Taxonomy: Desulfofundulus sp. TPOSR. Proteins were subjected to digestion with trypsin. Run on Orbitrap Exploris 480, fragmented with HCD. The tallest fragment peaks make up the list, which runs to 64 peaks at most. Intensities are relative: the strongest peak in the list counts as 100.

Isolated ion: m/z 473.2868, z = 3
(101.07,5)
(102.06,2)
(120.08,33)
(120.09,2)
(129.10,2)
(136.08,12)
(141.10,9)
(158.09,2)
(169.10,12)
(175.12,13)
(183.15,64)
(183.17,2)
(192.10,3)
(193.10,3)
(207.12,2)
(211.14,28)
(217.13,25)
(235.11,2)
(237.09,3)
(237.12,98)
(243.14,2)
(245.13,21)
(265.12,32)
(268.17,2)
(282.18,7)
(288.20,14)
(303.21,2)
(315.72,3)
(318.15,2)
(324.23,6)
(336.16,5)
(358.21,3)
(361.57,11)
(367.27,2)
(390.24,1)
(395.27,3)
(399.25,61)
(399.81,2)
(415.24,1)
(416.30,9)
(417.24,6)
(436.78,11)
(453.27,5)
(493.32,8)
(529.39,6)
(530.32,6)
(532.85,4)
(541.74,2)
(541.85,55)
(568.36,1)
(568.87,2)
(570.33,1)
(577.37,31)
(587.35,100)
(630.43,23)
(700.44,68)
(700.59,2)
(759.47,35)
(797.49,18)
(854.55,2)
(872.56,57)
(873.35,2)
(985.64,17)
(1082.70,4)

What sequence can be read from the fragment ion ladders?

Precursor m/z = 473.2868, charge = 3+, neutral mass = 1416.839 Da.

From a start of water plus a proton (19.018), the y ions read from the C-terminal end:
y1 175.12: +156.10 = R
y2 303.21: +128.09 = K
y3 416.30: +113.09 = L/I
y5 630.43: +214.13 = a gap, perhaps L/I + T
y6 759.47: +129.04 = E
y7 872.56: +113.09 = L/I
y8 985.64: +113.08 = L/I
y9 1082.70: +97.06 = P
Gap between the last y ion and the whole peptide (MH+): 335.15 = a gap that this step does not resolve

b series from the N-terminal end, starting value H+ (1.007):
b2 265.12: +264.11 = a gap, perhaps T + Y
b3 336.16: +71.04 = A

The steps fix (264.11 Da)APLLE(214.13 Da)LKR, where a mass stands for residues that they leave open. Each L may be isoleucine.

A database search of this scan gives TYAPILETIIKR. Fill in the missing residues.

TY accounts for the 264.11 gap (calc. 264.111).
TI accounts for the 214.13 gap (calc. 214.132).
The whole peptide comes to 1416.834 Da, against 1416.839 measured.

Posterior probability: 99%
Annotated peaks: 102.06 Imm-E, 136.08 Imm-Y, 141.10 internal AP-CO, 158.09 y1-NH3, 169.10 internal AP, 175.12 y1, 183.15 internal PI-CO, 207.12 internal YA-CO, 211.14 internal PI, 235.11 internal YA, 237.12 a2, 243.14 internal LE, 265.12 b2, 282.18 internal API, 303.21 y2, 315.72 y5++, 318.15 b3-H2O, 324.23 internal PIL, 336.16 b3, 361.57 y9+++, 395.27 internal APIL, 416.30 y3, 436.78 y7++, 453.27 internal PILE, 493.32 y8++, 532.85 y9-H2O++, 541.85 y9++, 568.36 y10-H2O++, 568.87 y10-H2O++ iso1, 577.37 y10++, 630.43 y5, 759.47 y6, 854.55 y7-H2O, 872.56 y7, 985.64 y8, 1082.70 y9